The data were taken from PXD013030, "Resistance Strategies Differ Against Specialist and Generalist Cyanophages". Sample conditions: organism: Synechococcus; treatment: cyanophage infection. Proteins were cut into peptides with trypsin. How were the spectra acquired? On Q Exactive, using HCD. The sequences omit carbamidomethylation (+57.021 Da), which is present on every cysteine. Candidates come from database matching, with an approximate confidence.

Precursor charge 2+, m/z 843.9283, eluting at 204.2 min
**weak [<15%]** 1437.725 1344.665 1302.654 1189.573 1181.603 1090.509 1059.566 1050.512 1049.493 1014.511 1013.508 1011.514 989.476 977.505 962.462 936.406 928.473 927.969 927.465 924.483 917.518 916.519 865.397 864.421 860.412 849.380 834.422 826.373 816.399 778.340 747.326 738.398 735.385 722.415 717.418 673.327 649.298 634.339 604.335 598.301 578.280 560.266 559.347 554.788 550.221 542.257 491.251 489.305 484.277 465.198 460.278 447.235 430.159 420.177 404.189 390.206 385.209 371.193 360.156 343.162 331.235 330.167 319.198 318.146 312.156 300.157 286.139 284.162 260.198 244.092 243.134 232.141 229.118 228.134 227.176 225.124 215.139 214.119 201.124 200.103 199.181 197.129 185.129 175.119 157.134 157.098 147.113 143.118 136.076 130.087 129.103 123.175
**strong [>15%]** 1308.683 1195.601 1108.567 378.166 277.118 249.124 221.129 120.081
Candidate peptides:
- GVEVLVTEIVEDGN[Deamidated]GR, likely, 65%
Peak identities: a2 129.10; b2 157.10; y1 175.12; y2 232.14; b3 286.14; b4 385.21; y4 404.19; y7 747.33; y8 860.41; y10 1090.51; y11 1189.57; y12 1302.65; b14-H2O 1437.73